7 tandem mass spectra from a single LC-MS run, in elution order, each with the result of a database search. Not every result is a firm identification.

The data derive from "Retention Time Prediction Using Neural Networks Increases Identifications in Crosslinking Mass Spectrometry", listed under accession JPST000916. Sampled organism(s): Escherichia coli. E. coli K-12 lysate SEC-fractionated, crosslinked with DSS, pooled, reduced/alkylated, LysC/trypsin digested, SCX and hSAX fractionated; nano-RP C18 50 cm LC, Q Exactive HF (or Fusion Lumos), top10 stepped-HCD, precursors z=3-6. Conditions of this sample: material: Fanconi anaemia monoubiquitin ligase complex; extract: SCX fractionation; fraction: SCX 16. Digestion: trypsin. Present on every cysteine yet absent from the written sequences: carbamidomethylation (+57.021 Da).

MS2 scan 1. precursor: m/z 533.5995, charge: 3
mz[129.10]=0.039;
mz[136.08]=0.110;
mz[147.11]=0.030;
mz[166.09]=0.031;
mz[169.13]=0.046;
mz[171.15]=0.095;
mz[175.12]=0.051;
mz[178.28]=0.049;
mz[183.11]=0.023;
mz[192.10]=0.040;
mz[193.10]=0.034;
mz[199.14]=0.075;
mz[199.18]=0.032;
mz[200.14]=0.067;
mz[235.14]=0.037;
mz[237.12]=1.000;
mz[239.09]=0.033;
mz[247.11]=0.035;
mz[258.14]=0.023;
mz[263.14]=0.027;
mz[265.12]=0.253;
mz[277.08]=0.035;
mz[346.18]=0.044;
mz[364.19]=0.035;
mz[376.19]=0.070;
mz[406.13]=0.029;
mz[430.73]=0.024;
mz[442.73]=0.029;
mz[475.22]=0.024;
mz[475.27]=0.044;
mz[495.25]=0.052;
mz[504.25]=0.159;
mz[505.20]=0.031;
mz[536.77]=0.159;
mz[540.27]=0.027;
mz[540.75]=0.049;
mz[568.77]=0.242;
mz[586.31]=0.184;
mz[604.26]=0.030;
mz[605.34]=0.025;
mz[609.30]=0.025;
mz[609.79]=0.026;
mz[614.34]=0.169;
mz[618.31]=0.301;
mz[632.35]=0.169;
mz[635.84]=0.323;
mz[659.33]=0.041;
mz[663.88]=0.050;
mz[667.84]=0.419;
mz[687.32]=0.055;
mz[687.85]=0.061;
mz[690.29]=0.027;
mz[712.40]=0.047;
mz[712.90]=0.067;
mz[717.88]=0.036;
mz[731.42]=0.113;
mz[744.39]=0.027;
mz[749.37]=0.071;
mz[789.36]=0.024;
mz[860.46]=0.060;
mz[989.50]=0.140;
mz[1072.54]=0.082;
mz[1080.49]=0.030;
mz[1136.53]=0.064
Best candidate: TYVVM(+15.99)EEVKQSNR
Estimated confidence: confident, 99%
Could also be: none
Theoretical neutral mass: 1597.7770 Da; Precursor error: -0.2 ppm; Intensity explained: 79%; Cleavages seen: 11 of 12; Stretches of unproven order: S11-N12
Fragment matches: immonium Y = 136.08, VV-CO internal = 171.15, y(1) = 175.12, VV internal = 199.14, YV-CO internal = 235.14, a(2) = 237.12, b(2)-H2O = 247.11, YV internal = 263.14, b(2) = 265.12, M(+15.99)E internal = 277.08, b(3)-H2O = 346.18, b(3) = 364.19, y(3) = 376.19, M(+15.99)EE internal = 406.13, y(7)++ = 430.73, VVM(+15.99)E internal = 475.22, y(8)++ = 495.25, y(4) = 504.25, VM(+15.99)EE internal = 505.20, y(9)-CH4SO++ = 536.77, y(9)++ = 568.77, y(10)-CH4SO++ = 586.31, y(10)-H2O++ = 609.30, y(10)-NH3++ = 609.79, y(10)++ = 618.31, y(5) = 632.35, y(11)-CH4SO++ = 635.84, y(11)-NH3++ = 659.33, y(11)++ = 667.84, y(6) = 731.42, y(12)++ = 749.37, y(7) = 860.46, y(8) = 989.50, y(9)-CH4SO = 1072.54, y(9) = 1136.53

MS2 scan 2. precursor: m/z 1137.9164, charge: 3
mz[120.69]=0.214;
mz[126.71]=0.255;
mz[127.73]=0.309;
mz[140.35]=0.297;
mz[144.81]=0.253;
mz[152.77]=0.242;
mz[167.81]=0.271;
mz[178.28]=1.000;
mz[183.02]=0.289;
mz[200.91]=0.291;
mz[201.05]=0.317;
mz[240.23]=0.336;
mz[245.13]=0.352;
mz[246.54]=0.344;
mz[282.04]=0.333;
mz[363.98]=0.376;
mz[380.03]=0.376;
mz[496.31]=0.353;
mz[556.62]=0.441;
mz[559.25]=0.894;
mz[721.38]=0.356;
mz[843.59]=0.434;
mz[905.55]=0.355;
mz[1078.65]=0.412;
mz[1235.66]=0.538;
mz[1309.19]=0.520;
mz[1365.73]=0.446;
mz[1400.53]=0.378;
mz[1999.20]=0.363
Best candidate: none found

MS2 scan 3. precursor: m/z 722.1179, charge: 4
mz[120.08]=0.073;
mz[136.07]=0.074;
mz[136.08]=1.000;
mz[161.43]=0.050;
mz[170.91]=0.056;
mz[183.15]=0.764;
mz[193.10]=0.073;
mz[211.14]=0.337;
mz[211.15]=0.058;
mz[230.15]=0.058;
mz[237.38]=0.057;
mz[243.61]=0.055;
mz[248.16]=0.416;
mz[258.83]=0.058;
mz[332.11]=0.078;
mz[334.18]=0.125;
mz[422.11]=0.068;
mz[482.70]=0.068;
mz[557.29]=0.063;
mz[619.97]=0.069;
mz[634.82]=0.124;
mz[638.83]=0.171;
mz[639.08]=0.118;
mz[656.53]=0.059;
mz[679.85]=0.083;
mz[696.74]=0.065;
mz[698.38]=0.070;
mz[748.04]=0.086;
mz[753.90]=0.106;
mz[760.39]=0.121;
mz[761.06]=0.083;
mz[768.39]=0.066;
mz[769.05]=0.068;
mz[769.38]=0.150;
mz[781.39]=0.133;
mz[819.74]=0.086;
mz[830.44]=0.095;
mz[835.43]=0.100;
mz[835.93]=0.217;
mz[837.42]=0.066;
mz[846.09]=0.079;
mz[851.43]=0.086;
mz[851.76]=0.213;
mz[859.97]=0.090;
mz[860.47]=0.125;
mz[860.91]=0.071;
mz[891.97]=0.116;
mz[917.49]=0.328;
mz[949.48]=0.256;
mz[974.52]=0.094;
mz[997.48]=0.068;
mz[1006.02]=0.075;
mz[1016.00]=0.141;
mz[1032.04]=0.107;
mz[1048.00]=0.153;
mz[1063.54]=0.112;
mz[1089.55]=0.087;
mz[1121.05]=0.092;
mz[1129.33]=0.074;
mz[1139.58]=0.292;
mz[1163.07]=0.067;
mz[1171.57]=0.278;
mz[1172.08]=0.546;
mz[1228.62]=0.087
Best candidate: LGYPITDDLDIYTRLGGM(+15.99)VWRADTK
Estimated confidence: fairly confident, 90%
Could also be: none
Theoretical neutral mass: 2884.4429 Da; Precursor error: -0.2 ppm; Intensity explained: 56%; Cleavages seen: 10 of 24; Stretches of unproven order: L1-Y3, P4-I5, T13-D23, T24-K25
Fragment matches: immonium Y = 136.08, y(2)-H2O = 230.15, y(2) = 248.16, TDD internal = 332.11, b(3) = 334.18, y(14)+++ = 557.29, y(22)++++ = 638.83, y(22)++++ isotope = 639.08, y(13)++ = 753.90, b(7) = 760.39, y(20)+++ = 781.39, y(14)++ = 835.43, y(22)+++ = 851.43, y(22)+++ isotope = 851.76, y(15)-CH4SO++ = 859.97, y(15)-CH4SO++ isotope = 860.47, y(15)++ = 891.97, y(16)-CH4SO++ = 917.49, y(16)++ = 949.48, b(18)-NH3++ = 997.48, y(17)++ = 1006.02, y(18)++ = 1063.54, y(19)++ = 1121.05, y(20)-CH4SO++ = 1139.58, y(20)-NH3++ = 1163.07, y(20)++ = 1171.57, y(20)++ isotope = 1172.08

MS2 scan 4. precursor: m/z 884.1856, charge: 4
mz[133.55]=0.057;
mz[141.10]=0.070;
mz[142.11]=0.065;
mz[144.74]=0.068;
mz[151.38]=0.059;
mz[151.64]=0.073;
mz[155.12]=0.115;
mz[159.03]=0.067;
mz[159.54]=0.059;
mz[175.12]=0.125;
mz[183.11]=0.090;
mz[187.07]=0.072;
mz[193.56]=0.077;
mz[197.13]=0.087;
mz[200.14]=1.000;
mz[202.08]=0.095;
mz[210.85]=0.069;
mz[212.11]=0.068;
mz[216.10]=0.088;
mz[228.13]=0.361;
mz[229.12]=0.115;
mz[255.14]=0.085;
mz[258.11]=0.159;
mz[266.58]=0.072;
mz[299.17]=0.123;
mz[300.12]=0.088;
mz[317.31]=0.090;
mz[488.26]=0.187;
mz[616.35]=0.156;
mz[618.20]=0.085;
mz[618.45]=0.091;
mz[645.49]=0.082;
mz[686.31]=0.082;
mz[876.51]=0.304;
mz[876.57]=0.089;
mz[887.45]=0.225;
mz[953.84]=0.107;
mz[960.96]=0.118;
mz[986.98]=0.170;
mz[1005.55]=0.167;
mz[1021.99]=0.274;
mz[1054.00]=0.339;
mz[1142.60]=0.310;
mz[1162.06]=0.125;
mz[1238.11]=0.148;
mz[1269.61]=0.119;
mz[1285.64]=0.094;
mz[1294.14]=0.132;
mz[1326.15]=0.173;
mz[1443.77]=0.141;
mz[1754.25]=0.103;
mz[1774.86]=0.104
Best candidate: NIADAVNSVLTDTIADM(+15.99)SQDTSIHEFIKQNAR
Estimated confidence: fairly confident, 90%
Could also be: none
Theoretical neutral mass: 3532.7104 Da; Precursor error: +0.8 ppm; Intensity explained: 57%; Cleavages seen: 12 of 31; Stretches of unproven order: N1-I2, D4-I14, A15-D16, S18-D20, T21-I23, F26-I27, Q29-A31
Fragment matches: y(1) = 175.12, AD internal = 187.07, a(2) = 200.14, NS internal = 202.08, SQ internal = 216.10, b(2) = 228.13, ADA internal = 258.11, b(3) = 299.17, y(4) = 488.26, y(5) = 616.35, y(7) = 876.51, y(15)++ = 887.45, y(16)++ = 960.96, y(8) = 1005.55, y(18)-CH4SO++ = 1021.99, y(18)++ = 1054.00, y(9) = 1142.60, y(12) = 1443.77

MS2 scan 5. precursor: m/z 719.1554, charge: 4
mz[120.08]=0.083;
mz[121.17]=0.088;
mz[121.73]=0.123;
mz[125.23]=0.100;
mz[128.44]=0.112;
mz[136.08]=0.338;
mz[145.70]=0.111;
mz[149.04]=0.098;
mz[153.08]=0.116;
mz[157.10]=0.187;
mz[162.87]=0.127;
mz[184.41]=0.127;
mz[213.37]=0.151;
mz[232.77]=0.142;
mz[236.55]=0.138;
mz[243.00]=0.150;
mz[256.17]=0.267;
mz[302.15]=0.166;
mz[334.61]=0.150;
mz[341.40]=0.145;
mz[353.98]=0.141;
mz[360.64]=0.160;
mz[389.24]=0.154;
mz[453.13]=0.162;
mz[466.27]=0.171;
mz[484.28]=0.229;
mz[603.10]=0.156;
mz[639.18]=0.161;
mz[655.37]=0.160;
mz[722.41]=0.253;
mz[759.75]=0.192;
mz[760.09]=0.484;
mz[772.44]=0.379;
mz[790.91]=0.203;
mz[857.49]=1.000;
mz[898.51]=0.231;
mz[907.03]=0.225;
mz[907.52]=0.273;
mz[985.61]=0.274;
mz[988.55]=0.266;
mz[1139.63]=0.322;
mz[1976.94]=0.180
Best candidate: VGVLDIPGFYVGLTDDVKVQLQKLEK
Estimated confidence: fairly confident, 90%
Could also be: none
Theoretical neutral mass: 2872.5950 Da; Precursor error: -0.9 ppm; Intensity explained: 58%; Cleavages seen: 10 of 25; Stretches of unproven order: V1-G2, L4-D5, P7-F9, G12-L13, T14-K18, V19-K23, L24-K26
Fragment matches: immonium F = 120.08, immonium Y = 136.08, b(2) = 157.10, b(3) = 256.17, PGF internal = 302.15, y(3) = 389.24, b(5)-H2O = 466.27, b(5) = 484.28, y(23)++++ = 655.37, y(20)+++ = 759.75, y(20)+++ isotope = 760.09, y(13)++ = 772.44, y(15)++ = 857.49, b(9) = 898.51, y(16)++ = 907.03, y(16)++ isotope = 907.52, y(8) = 985.61, y(17)++ = 988.55

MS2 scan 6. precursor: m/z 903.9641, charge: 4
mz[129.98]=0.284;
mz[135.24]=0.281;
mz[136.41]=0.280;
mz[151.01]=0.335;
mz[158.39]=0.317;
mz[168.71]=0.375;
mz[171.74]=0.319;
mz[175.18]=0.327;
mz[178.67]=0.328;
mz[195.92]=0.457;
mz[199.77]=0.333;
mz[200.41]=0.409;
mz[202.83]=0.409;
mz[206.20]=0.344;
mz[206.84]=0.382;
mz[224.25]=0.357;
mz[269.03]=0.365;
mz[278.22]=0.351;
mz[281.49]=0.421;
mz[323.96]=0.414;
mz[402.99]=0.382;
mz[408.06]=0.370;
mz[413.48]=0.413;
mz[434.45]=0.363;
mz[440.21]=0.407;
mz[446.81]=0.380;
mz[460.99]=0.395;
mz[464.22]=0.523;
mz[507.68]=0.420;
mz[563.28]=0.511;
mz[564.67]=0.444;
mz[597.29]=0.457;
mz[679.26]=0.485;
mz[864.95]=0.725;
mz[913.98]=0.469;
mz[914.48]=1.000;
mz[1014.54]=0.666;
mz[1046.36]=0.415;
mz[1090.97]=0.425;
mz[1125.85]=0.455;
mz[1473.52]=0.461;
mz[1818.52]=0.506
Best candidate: YGDKVPENLEEQAISLVGEDLYQALIKGYTEK
Estimated confidence: tentative, 60%
Could also be: none
Fragment matches: b(4) = 464.22, b(5) = 563.28, y(5) = 597.29, y(16)++ = 913.98, y(16)++ isotope = 914.48

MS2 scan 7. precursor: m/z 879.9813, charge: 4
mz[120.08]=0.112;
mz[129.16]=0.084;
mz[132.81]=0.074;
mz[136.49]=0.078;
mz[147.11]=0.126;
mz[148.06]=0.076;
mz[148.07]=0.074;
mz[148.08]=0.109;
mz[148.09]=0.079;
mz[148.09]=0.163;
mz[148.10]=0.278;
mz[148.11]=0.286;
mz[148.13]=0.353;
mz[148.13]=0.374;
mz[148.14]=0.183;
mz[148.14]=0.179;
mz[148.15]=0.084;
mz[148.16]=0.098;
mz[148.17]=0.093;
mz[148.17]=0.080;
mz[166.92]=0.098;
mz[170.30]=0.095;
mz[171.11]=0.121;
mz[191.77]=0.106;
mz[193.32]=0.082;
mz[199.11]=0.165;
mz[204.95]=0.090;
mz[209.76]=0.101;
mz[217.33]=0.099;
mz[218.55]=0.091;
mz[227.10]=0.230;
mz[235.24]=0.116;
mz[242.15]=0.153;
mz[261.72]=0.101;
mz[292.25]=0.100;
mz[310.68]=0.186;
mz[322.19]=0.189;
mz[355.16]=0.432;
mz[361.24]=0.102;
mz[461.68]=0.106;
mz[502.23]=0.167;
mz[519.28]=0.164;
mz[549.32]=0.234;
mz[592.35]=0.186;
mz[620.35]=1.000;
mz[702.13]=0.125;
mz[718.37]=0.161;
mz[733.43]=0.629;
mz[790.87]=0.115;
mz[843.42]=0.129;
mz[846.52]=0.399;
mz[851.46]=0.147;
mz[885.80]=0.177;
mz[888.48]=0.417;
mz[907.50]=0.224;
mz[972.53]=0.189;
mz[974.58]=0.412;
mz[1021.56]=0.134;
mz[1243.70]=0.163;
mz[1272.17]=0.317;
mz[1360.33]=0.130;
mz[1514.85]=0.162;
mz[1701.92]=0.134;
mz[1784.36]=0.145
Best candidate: HALLNAILQPEQFVEIGESLANKLGIAQGDTVK
Estimated confidence: fairly confident, 90%
Could also be: none
Theoretical neutral mass: 3515.8988 Da; Precursor error: -0.8 ppm; Intensity explained: 55%; Cleavages seen: 14 of 32; Stretches of unproven order: H1-L3, L4-N5, P10-F13, V14-E15, I16-E18, S19-A21, N22-L24, G25-I26, A27-Q28, G29-V32
Fragment matches: immonium F = 120.08, y(1) = 147.11, IG internal = 171.11, PE-CO internal = 199.11, PE internal = 227.10, LQ internal = 242.15, b(6)++ = 310.68, b(3) = 322.19, QPE internal = 355.16, PEQF internal = 502.23, y(5) = 519.28, b(5) = 549.32, a(6) = 592.35, b(6) = 620.35, y(7) = 718.37, b(7) = 733.43, b(8) = 846.52, y(9) = 888.48, y(18)++ = 907.50, b(9) = 974.58, y(20)++ = 1021.56, y(12) = 1243.70, y(24)++ = 1272.17, y(15) = 1514.85